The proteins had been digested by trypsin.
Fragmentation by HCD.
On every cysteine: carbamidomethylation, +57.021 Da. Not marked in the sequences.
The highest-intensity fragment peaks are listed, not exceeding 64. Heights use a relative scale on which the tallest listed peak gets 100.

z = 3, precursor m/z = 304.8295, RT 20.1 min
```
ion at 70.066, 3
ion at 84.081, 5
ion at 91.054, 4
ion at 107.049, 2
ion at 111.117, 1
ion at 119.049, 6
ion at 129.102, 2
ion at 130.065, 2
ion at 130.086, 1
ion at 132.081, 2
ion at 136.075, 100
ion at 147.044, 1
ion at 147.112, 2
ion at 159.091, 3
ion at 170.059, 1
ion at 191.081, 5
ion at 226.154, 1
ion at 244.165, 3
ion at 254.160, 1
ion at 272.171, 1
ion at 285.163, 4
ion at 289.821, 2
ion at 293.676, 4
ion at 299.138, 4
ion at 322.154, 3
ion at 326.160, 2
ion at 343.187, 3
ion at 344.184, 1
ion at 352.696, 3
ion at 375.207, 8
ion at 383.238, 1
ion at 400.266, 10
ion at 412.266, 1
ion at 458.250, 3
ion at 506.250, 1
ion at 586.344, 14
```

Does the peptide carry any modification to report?
No modification to report.

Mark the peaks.
70.066 [Imm-P]; 84.081 [Imm-K-NH3]; 129.102 [y(1)-H2O]; 130.086 [y(1)-NH3]; 136.075 [Imm-Y]; 147.112 [y(1)]; 159.091 [Imm-W]; 226.154 [y(2)-H2O]; 244.165 [y(2)]; 254.160 [int RP]; 285.163 [y(4)-NH3++]; 293.676 [y(4)++]; 299.138 [a(2)]; 343.187 [int WR]; 375.207 [y(5)++]; 383.238 [y(3)-NH3]; 400.266 [y(3)]; 506.250 [int YWR]; 586.344 [y(4)]

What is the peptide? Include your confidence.
YYWRPK (confidence 99%)

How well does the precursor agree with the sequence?
Theory gives m/z 304.8291; the error is then +1.4 ppm.

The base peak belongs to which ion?
Ion Imm-Y is the peak at m/z 136.075: the immonium ion of tyrosine.